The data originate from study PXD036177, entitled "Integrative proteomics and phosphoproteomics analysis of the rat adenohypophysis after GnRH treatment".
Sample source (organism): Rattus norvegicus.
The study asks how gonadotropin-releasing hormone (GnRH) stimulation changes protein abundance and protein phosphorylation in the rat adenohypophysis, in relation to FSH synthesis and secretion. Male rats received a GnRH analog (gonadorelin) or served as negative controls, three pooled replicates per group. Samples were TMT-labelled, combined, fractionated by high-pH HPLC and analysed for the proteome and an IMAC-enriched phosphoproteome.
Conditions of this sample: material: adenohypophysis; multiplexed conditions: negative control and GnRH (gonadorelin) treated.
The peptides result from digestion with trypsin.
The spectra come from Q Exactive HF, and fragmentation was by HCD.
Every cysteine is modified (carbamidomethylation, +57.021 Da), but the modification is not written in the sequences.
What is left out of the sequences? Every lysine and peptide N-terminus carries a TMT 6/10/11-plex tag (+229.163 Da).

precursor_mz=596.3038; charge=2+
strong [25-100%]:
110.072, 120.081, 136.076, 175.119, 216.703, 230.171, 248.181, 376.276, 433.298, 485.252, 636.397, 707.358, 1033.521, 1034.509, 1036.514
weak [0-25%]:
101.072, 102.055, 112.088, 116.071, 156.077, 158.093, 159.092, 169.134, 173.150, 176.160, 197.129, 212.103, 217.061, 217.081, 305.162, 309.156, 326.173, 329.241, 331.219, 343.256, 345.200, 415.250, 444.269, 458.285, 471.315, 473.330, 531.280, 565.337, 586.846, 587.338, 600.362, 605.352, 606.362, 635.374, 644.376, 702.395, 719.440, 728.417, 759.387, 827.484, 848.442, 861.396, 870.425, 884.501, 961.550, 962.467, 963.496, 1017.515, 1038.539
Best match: TFNDYFR
How sure: high
PTMs: only the fixed ones
Elemental formula: C53[13C]4H79N12[15N]O15
Calculated mass: 1190.5923 Da
Bonds covered: 4 of 6
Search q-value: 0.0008
Protein match: Alpha-mannosidase 2 (Man2a1, P28494)
Location: 182-188
Peak assignments:
y1 175.119
y3 485.252
y6 861.396
b1 331.219
b4 707.358
b5 870.425
y1-NH3 158.093
y2-NH3 305.162
R-NH3 immonium 112.088
F immonium 120.081
Y immonium 136.076
whole tag 230.171
Likely co-fragmented peptide: AAVEQVPVEPYK, charge 3, m/z 596.68; its peaks: y1 376.276, b3 471.315, b4 600.362, y3 636.397, b5 728.417, b6 827.484